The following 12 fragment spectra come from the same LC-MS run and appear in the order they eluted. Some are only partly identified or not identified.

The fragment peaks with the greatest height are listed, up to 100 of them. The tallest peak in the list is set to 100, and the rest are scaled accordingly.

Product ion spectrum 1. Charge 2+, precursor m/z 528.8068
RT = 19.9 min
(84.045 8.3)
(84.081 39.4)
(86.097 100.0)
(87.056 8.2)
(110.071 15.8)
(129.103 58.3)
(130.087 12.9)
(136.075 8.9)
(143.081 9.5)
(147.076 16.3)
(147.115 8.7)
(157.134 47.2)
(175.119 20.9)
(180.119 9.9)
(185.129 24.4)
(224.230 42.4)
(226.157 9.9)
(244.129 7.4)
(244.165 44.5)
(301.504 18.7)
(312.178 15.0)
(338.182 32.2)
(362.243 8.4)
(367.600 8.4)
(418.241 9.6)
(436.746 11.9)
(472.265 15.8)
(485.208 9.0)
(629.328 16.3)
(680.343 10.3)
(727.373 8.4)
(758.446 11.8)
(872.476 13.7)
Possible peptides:
#1 LANSDKLAPK [fairly high]
Fragment matches: immonium L/I = 86.097 | y1-H2O = 129.103 | a2 = 157.134 | y2 = 244.165 | immonium K-NH3 = 84.081 | b2 = 185.129 | b6 = 629.328 | y9++ = 472.265 | y8 = 872.476 | y1-NH3 = 130.087 | y8++ = 436.746 | y7 = 758.446 | y2-H2O = 226.157 | y1 = 147.115 | immonium N = 87.056 | int(DK) = 244.129

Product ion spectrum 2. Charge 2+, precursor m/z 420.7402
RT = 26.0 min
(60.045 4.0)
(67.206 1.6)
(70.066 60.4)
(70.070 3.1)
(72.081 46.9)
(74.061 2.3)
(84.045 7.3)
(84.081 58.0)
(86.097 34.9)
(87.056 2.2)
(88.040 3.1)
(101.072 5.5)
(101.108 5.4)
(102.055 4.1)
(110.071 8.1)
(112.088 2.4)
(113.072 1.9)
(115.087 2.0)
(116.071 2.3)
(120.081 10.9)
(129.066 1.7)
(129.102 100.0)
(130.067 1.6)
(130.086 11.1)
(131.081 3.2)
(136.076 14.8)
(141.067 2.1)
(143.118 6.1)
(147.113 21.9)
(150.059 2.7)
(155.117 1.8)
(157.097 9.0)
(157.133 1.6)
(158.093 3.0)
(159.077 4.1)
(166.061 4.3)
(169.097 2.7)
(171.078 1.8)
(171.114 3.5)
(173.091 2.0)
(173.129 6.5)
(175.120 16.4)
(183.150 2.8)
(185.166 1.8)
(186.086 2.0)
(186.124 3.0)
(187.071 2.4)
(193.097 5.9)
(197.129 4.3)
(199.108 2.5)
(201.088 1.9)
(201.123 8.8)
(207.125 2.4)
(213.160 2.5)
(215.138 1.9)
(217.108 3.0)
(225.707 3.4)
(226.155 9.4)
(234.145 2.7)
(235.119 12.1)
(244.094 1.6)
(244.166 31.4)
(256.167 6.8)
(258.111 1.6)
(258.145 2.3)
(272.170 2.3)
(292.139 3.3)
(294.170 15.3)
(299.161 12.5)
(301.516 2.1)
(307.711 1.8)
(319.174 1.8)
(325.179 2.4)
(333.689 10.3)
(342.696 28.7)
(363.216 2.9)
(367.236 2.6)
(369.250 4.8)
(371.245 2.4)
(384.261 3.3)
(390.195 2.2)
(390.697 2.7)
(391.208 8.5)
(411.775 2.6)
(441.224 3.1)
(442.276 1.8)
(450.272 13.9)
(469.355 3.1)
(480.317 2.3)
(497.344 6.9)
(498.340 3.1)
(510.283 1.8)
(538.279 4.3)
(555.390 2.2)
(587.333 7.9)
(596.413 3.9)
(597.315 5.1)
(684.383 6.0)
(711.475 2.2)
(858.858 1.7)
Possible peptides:
#1 GVPHGVFK [very low]
Fragment matches: a2 = 129.102 | immonium P = 70.066 | immonium K-NH3 = 84.081 | immonium V = 72.081 | y6++ = 342.696 | y1 = 147.113 | y5++ = 294.170 | y4 = 450.272 | int(PH) = 235.119 | y1-NH3 = 130.086 | immonium F = 120.081 | a3 = 226.155 | b2 = 157.097 | b4 = 391.208 | immonium H = 110.071 | y5 = 587.333 | y6 = 684.383 | immonium K = 101.108 | int(PHGVF) = 538.279 | int(VP) = 197.129 | int(PHG) = 292.139 | int(HGVF) = 441.224 | a4 = 363.216 | int(PH-CO) = 207.125
Likely co-fragmented peptide: KGVVIVPK (2+), giving b2 = 186.124 | y2 = 244.166 | b4 = 384.261 | b5 = 497.344 | y5 = 555.390 | b6 = 596.413 | y7 = 711.475

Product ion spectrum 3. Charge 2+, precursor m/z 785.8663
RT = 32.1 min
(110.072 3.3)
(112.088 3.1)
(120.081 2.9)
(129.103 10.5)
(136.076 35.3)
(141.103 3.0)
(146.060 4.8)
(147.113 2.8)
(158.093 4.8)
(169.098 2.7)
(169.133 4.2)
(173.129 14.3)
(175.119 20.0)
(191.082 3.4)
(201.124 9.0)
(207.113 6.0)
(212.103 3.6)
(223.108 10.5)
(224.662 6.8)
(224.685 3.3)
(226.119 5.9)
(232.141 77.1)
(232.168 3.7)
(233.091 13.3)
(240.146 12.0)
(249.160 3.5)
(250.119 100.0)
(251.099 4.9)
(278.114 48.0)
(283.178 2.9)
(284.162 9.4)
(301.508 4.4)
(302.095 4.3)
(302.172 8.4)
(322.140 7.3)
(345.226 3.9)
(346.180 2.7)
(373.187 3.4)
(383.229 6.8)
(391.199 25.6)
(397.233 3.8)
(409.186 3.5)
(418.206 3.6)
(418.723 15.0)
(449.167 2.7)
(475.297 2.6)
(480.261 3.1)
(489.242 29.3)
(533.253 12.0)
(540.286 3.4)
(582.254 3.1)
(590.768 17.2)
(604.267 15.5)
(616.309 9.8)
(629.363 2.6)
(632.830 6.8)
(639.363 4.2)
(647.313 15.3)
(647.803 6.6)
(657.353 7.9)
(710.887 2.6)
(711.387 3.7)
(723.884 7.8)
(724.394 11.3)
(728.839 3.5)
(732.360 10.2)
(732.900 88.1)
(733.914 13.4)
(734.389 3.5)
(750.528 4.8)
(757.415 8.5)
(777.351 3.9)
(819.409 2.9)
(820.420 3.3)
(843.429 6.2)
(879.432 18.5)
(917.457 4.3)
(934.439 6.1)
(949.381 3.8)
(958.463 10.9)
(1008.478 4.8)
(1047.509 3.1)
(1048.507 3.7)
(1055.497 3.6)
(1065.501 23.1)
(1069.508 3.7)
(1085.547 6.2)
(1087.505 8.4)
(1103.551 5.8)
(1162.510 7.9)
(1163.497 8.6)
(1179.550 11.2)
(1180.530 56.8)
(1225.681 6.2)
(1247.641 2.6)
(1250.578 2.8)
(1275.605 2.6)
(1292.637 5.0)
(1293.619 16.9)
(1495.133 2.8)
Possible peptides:
#1 NYINGEFKDAADGR as its M+1 isotope [fairly high]
Fragment matches: a2 = 250.119 | y2 = 232.141 | b2 = 278.114 | immonium Y = 136.076 | y5 = 489.242 | b3 = 391.199 | y10 = 1065.501 | y1 = 175.119 | y8 = 879.432 | y6 = 604.267 | y10++ = 533.253 | y11 = 1179.550 | y7 = 732.360 | y11-NH3 = 1162.510 | y12 = 1292.637 | y9 = 1008.478 | y1-NH3 = 158.093 | y4 = 418.206 | b3-H2O = 373.187 | immonium R-NH3 = 112.088 | immonium F = 120.081 | y12-NH3 = 1275.605

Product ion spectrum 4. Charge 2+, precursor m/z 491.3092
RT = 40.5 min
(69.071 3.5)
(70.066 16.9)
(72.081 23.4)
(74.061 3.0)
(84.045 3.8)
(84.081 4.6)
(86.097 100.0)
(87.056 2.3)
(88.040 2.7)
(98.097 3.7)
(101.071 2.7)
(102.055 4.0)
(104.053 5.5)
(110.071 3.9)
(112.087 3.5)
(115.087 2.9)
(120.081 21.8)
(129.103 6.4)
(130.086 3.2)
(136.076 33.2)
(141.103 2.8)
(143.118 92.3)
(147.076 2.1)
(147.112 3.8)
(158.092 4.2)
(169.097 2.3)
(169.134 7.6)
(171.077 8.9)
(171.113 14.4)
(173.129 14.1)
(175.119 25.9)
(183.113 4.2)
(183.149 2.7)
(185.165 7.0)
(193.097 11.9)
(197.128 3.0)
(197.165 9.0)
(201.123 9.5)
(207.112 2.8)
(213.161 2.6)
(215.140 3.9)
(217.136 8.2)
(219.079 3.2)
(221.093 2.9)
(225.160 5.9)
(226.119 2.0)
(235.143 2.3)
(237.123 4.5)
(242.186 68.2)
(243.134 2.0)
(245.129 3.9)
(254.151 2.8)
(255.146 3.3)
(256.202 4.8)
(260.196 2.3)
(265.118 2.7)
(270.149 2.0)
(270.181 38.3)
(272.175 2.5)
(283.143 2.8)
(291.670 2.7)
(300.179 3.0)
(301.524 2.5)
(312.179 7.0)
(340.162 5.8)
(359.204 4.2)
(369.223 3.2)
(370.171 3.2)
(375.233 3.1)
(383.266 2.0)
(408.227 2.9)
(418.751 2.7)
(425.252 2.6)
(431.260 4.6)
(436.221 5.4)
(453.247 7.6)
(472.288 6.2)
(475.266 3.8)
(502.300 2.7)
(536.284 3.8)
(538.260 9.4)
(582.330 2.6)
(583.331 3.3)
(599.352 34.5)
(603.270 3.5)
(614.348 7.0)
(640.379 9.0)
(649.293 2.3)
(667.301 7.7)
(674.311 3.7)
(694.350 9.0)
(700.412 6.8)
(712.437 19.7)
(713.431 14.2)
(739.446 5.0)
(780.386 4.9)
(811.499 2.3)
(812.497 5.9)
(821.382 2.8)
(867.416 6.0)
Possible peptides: no peptide assigned

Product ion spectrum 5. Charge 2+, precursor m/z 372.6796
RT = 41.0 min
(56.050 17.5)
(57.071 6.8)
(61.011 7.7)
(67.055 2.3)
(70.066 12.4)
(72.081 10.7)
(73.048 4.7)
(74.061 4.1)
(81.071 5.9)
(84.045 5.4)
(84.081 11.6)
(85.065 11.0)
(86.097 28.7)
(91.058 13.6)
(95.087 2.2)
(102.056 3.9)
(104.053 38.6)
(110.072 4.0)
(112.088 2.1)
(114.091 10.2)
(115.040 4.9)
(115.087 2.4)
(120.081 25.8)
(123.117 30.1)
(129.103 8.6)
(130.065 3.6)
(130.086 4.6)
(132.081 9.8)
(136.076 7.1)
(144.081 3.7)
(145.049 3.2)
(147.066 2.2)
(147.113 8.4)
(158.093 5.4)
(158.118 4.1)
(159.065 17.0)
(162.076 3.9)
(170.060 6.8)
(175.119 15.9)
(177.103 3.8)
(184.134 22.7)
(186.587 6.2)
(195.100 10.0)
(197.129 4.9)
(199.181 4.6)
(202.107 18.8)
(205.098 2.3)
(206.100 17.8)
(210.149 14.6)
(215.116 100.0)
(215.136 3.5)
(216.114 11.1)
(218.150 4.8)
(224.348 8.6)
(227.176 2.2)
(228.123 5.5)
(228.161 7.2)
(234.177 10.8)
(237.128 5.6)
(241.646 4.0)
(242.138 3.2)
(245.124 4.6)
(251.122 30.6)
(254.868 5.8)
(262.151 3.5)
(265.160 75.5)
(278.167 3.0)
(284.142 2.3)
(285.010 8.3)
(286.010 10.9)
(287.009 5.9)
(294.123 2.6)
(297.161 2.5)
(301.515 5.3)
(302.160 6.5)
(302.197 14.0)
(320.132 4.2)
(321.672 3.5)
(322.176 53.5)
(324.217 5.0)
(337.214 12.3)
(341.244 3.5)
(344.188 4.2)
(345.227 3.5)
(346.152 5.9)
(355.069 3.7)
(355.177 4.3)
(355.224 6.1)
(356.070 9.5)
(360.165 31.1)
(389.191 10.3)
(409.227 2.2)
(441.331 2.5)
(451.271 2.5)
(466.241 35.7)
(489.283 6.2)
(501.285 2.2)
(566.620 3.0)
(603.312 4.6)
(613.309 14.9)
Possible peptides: unidentified

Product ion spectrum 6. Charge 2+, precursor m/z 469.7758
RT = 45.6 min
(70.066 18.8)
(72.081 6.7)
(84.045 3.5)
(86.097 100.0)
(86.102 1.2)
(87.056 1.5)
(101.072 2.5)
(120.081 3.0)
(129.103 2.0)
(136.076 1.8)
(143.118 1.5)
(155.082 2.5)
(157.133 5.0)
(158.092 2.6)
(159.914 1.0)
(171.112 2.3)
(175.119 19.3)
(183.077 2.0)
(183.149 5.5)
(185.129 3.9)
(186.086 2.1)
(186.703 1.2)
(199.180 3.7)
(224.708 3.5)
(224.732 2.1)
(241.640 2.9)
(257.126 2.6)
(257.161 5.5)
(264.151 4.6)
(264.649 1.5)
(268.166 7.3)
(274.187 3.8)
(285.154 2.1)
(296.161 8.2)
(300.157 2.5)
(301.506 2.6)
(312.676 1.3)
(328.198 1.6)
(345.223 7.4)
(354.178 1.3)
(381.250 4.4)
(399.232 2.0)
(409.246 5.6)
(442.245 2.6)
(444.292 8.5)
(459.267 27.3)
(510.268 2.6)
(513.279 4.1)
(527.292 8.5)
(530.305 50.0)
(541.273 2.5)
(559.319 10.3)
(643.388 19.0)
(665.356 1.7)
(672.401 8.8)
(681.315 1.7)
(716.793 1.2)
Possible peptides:
#1 [Gln->pyro-Glu]-QALAAGVVAR [low]
Fragment matches: immonium L/I = 86.097 | y1 = 175.119 | y7 = 643.388 | y4 = 444.292 | b3 = 296.161 | y3 = 345.223 | a3 = 268.166 | immonium V = 72.081 | int(AL-CO) = 157.133 | int(AL) = 185.129 | a1 = 84.045 | y1-NH3 = 158.092 | a2 = 155.082 | immonium Q = 101.072 | int(VA) = 171.112 | b2 = 183.077 | y3-NH3 = 328.198 | int(VA-CO) = 143.118

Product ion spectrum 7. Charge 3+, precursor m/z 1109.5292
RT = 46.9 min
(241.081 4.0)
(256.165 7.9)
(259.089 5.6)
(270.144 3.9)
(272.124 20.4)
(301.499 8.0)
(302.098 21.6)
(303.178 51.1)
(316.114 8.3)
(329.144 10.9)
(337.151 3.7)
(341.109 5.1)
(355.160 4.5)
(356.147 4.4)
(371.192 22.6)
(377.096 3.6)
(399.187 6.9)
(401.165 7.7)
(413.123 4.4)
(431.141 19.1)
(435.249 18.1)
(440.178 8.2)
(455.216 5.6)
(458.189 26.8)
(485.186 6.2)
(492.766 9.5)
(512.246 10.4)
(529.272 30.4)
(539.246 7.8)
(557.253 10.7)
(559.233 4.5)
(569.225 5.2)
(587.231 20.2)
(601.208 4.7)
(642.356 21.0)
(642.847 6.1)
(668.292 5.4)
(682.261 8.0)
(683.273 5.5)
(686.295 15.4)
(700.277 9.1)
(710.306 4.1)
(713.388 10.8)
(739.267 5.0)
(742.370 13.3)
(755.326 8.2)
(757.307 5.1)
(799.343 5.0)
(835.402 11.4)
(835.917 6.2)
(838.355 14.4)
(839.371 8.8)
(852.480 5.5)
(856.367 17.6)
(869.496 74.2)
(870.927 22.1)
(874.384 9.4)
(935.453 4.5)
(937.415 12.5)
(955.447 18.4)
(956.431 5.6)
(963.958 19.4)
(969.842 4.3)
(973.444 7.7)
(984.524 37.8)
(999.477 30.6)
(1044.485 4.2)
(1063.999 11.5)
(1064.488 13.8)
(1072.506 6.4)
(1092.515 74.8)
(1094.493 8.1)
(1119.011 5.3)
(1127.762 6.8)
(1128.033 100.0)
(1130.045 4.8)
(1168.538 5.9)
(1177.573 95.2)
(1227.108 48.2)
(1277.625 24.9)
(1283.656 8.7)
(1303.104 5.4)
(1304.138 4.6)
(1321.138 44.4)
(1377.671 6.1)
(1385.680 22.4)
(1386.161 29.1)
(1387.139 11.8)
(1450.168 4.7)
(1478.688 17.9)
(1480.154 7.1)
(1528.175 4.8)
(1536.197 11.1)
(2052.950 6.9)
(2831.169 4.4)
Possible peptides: unidentified

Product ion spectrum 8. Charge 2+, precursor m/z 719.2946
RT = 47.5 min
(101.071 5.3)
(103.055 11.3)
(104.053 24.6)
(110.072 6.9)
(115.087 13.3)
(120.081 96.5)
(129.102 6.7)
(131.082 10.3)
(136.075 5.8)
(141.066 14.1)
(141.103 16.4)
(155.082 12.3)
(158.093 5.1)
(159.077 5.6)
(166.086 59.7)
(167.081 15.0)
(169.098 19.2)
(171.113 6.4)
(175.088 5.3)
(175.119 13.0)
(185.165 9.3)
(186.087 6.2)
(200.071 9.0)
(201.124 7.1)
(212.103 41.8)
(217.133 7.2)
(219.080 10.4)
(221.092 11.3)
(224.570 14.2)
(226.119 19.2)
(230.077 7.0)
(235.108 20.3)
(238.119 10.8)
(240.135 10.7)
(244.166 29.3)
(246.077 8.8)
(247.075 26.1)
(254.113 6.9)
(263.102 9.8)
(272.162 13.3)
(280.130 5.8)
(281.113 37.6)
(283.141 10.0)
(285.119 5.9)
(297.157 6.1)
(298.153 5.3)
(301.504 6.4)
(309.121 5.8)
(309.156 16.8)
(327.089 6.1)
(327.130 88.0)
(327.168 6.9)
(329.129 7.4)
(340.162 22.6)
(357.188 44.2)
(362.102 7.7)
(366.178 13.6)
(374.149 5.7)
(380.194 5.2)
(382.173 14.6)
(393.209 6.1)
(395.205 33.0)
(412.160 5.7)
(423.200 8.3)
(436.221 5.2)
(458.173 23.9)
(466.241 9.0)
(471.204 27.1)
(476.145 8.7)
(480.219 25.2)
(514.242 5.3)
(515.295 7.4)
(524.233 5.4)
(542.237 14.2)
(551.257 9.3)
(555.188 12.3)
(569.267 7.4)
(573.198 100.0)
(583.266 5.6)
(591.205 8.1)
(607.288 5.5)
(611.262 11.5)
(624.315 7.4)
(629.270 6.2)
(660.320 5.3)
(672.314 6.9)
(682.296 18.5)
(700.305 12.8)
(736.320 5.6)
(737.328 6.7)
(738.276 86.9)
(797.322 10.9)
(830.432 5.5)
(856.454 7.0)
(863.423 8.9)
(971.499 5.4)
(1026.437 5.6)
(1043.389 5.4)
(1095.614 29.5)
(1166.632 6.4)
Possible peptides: no peptide assigned

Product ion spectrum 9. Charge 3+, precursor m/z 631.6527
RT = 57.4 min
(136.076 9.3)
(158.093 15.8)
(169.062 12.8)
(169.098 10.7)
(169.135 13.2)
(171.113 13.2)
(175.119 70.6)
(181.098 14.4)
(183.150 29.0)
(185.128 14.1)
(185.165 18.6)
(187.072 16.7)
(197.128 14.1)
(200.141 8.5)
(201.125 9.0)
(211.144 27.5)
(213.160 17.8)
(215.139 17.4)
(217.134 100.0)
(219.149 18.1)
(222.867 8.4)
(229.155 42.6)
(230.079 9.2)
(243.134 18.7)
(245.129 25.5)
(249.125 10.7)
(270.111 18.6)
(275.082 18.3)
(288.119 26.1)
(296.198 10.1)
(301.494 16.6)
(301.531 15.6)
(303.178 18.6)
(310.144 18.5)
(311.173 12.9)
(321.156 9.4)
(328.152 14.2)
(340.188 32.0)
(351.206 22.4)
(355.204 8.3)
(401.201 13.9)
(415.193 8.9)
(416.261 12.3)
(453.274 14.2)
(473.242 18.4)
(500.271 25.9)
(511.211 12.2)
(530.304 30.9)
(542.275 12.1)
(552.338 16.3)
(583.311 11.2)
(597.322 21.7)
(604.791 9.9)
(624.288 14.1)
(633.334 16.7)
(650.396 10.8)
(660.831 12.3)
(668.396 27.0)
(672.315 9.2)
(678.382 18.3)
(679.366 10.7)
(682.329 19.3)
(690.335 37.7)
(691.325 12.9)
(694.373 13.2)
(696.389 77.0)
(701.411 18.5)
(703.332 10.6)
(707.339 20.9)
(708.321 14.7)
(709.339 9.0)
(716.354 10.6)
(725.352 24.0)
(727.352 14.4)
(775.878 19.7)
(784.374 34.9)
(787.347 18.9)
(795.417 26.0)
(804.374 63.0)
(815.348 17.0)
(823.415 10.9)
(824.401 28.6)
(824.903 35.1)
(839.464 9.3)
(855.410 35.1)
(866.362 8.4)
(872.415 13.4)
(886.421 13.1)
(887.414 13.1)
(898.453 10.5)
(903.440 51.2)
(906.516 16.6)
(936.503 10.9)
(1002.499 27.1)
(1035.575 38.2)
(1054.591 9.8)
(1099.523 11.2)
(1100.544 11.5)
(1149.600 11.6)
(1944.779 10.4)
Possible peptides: none found

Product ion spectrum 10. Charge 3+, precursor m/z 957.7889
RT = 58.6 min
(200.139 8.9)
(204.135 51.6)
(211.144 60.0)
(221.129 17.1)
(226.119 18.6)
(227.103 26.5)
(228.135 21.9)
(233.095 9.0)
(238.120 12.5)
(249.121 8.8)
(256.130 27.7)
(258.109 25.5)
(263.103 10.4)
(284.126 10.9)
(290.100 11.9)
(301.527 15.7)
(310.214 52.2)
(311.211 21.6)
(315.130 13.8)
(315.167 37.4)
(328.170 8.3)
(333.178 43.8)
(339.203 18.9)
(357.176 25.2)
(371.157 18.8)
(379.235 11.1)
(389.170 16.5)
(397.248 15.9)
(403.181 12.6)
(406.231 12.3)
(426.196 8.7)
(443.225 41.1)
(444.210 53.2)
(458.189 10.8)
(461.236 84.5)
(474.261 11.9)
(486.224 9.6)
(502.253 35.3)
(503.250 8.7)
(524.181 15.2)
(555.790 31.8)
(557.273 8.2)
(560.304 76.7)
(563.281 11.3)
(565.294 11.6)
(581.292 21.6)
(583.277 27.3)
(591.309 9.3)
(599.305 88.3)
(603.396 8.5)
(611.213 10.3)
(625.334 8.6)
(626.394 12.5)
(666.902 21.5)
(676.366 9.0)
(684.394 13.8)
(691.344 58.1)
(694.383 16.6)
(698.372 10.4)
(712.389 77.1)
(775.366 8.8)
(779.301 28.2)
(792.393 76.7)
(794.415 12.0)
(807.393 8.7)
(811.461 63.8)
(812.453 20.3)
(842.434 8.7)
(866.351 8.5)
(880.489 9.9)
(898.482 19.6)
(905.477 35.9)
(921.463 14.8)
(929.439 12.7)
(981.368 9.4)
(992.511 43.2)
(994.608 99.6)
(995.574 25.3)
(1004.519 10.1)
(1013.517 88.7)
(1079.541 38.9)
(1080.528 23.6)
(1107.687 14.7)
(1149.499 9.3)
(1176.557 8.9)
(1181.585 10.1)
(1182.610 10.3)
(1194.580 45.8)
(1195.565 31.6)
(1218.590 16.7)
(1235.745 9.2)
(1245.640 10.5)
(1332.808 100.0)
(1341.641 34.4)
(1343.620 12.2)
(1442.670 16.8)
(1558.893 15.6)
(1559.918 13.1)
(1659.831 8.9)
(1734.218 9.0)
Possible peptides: none found

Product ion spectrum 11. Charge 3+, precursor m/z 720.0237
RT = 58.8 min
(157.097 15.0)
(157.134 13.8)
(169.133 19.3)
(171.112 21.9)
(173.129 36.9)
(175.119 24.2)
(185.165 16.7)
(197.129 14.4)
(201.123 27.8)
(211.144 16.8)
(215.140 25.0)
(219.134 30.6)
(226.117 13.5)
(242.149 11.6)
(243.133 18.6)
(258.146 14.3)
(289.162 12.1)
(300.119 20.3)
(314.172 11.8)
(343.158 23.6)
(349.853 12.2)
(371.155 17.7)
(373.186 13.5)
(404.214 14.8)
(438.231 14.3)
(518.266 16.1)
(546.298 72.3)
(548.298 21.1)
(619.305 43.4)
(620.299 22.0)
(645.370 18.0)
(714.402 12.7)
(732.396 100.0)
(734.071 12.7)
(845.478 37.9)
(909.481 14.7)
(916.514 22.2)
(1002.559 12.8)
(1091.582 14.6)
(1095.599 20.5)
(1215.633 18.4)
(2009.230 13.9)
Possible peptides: not identified

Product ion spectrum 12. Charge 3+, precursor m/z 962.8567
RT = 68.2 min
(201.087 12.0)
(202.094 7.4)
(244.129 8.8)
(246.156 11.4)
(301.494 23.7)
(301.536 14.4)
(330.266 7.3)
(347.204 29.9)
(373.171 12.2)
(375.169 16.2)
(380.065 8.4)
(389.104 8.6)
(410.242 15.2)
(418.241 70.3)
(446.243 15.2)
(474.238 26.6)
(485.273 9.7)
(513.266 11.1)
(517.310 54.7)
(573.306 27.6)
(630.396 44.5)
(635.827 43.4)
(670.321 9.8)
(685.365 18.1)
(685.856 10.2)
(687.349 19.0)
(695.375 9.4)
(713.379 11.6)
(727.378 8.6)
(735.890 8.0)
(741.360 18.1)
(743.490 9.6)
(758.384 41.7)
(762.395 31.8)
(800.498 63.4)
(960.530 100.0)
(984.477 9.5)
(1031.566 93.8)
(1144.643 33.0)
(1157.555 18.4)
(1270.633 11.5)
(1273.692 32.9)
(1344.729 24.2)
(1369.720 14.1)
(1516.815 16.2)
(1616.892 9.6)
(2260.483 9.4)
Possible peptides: no peptide assigned

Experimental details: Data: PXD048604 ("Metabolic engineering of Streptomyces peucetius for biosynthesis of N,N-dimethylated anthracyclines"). The biological source of the sample is Streptomyces peucetius subsp. caesius. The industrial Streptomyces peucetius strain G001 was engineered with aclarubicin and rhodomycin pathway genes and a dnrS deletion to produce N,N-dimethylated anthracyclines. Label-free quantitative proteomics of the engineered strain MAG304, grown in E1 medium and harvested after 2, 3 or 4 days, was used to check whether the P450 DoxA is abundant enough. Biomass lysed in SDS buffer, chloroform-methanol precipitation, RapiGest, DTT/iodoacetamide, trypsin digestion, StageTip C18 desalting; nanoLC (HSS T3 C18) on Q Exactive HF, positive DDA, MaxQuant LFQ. Digested with trypsin. The peptide ions were fragmented by HCD; the mass spectrometer was Q Exactive HF.